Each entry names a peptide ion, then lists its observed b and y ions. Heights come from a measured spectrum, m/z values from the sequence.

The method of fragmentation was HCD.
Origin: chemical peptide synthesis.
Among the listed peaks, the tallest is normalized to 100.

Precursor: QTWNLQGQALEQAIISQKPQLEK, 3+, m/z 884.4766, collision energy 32
147.113   9.0% = y1
230.114   22.0% = b2
276.155   8.0% = y2
389.239   12.0% = y3
416.193   5.0% = b3
479.272   5.0% = y8^2
517.298   3.0% = y4
530.236   8.0% = b4
535.814   8.0% = y9^2
592.356   5.0% = y10^2
614.351   100.0% = y5
627.874   4.0% = y11^2
643.320   9.0% = b5
691.904   6.0% = y12^2
742.446   27.0% = y6
756.425   13.0% = y13^2
771.378   6.0% = b6
812.967   6.0% = y14^2
848.486   14.0% = y15^2
870.504   11.0% = y7
912.515   6.0% = y16^2
941.026   31.0% = y17^2
956.458   3.0% = b8
957.536   70.0% = y8
1005.055   16.0% = y18^2
1027.496   4.0% = b9
1061.597   13.0% = y19^2
1070.620   61.0% = y9
1118.618   7.0% = y20^2
1140.580   2.0% = b10
1183.704   29.0% = y10
1211.658   4.0% = y21^2
1254.742   21.0% = y11
1382.800   12.0% = y12
1511.843   13.0% = y13
1624.927   6.0% = y14
1695.964   3.0% = y15

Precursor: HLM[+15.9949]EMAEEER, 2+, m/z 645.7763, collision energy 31
175.119   16.5% = y1
251.150   100.0% = b2
304.162   30.6% = y2
398.186   4.7% = b3
433.204   8.2% = y3
527.228   5.9% = b4
562.247   4.7% = y4
577.247   4.7% = y9^2
633.284   16.5% = y5
658.269   3.5% = b5
729.306   3.5% = b6
764.324   21.2% = y6
858.348   5.9% = b7
893.367   38.8% = y7
987.391   7.1% = b8
1040.402   63.5% = y8
1116.434   2.4% = b9
1153.486   22.4% = y9

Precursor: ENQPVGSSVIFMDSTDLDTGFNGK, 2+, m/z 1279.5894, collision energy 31
204.134   17.0% = y2
244.093   23.0% = b2
318.177   37.0% = y3
372.151   42.0% = b3
465.246   12.0% = y4
469.204   8.0% = b4
522.267   65.0% = y5
568.273   10.0% = b5
623.315   100.0% = y6
625.294   7.0% = b6
712.326   14.0% = b7
738.342   49.0% = y7
799.358   5.0% = b8
851.426   43.0% = y8
880.414   11.0% = y16^2
898.427   11.0% = b9
966.453   29.0% = y9
967.446   8.0% = y18^2
1011.511   7.0% = b10
1067.500   18.0% = y10
1094.017   17.0% = y21^2
1154.532   48.0% = y11
1158.579   4.0% = b11
1269.559   45.0% = y12
1400.600   49.0% = y13
1547.668   76.0% = y14
1660.752   51.0% = y15
1759.821   11.0% = y16
1846.853   11.0% = y17
1933.885   6.0% = y18
1990.906   14.0% = y19

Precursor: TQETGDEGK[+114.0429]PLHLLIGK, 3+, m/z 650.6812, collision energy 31
147.113   17.0% = y1
204.134   43.0% = y2
230.114   100.0% = b2
317.218   20.0% = y3
359.156   25.0% = b3
430.302   17.0% = y4
445.795   17.0% = y8^2
460.204   4.0% = b4
543.386   10.0% = y5
566.864   5.0% = y9^2
595.374   10.0% = y10^2
659.896   20.0% = y11^2
680.445   19.0% = y6
717.409   8.0% = y12^2
745.920   43.0% = y13^2
796.444   63.0% = y14^2
860.965   85.0% = y15^2
890.582   91.0% = y8
1189.742   10.0% = y10

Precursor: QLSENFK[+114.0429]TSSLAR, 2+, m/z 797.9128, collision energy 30
175.119   22.0% = y1
242.150   18.0% = b2
246.156   15.0% = y2
329.182   11.0% = b3
446.272   19.0% = y4
533.304   37.0% = y5
569.304   14.0% = y9^2
634.352   100.0% = y6
677.341   20.0% = y11^2
733.884   9.0% = y12^2
876.490   64.0% = y7
1023.558   53.0% = y8
1137.601   38.0% = y9
1266.644   19.0% = y10
1353.676   64.0% = y11

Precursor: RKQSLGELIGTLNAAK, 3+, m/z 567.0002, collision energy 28
147.113   5.0% = y1
218.150   3.0% = y2
289.187   3.0% = y3
307.193   3.0% = b5^2
394.237   6.0% = y8^2
400.225   24.0% = b7^2
403.230   6.0% = y4
413.262   3.0% = b3
450.779   2.0% = y9^2
456.767   78.0% = b8^2
500.294   3.0% = b4
513.309   25.0% = b9^2
516.314   7.0% = y5
541.819   3.0% = b10^2
592.343   3.0% = b11^2
613.378   6.0% = b5
617.362   12.0% = y6
648.885   2.0% = b12^2
670.399   4.0% = b6
674.383   100.0% = y7
705.907   2.0% = b13^2
741.425   2.0% = b14^2
787.467   34.0% = y8
799.442   16.0% = b7
900.551   7.0% = y9
912.526   19.0% = b8
1086.615   3.0% = y11

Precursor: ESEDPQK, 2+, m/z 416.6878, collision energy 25
147.113   31.0% = y1
217.082   6.0% = b2
244.129   1.0% = y4^2
275.171   8.0% = y2
308.650   1.0% = y5^2
352.167   5.0% = y6^2
372.224   100.0% = y3
461.151   1.0% = b4
487.251   35.0% = y4
616.294   22.0% = y5
703.326   8.0% = y6

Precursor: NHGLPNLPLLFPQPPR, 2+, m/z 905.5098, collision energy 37
175.119   7.0% = y1
252.109   58.0% = b2
272.172   1.0% = y2
309.131   80.0% = b3
369.224   12.0% = y3
422.215   21.0% = b4
594.336   17.0% = y5
633.310   3.0% = b6
741.404   9.0% = y6
746.394   2.0% = b7
854.488   5.0% = y7
967.572   2.0% = y8
1064.625   54.0% = y9
1177.709   6.0% = y10
1291.752   5.0% = y11
1388.805   100.0% = y12
1501.889   7.0% = y13
1558.910   20.0% = y14

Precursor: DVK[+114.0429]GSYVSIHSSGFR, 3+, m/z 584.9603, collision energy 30
175.119   11.0% = y1
215.103   13.0% = b2
345.670   28.0% = y6^2
402.212   4.0% = y7^2
445.728   18.0% = y8^2
457.241   40.0% = b3
466.241   14.0% = y4
495.262   22.0% = y9^2
514.262   14.0% = b4
532.275   3.0% = b9^2
553.273   57.0% = y5
576.793   18.0% = y10^2
620.309   15.0% = y11^2
648.820   100.0% = y12^2
690.332   63.0% = y6
769.889   44.0% = y13^2
803.416   15.0% = y7
890.448   42.0% = y8
989.516   13.0% = y9
1152.580   3.0% = y10
1239.612   4.0% = y11

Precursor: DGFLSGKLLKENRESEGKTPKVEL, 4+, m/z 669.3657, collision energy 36
132.102   25.0% = y1
173.056   28.0% = b2
261.145   7.0% = y2
293.184   6.0% = y5^2
320.124   100.0% = b3
360.213   6.0% = y3
433.208   8.0% = b4
436.266   8.0% = y8^2
488.308   10.0% = y4
496.267   2.0% = y13^3
520.240   5.0% = b5
544.303   2.0% = y10^2
577.262   2.0% = b6
585.361   58.0% = y5
608.825   2.0% = y11^2
657.369   5.0% = y17^3
663.685   8.0% = b18^3
686.408   18.0% = y6
686.875   5.0% = y12^2
697.367   7.0% = b19^3
700.067   10.0% = y18^3
719.074   22.0% = y19^3
743.897   14.0% = y13^2
748.085   87.0% = y20^3
772.417   6.0% = b21^3
785.780   61.0% = y21^3
805.439   8.0% = b22^3
808.418   18.0% = y14^2
818.441   10.0% = b8
834.802   7.0% = y22^3
848.454   5.0% = b23^3
872.465   24.0% = y15^2
902.465   6.0% = b16^2
929.007   20.0% = y16^2
985.549   15.0% = y17^2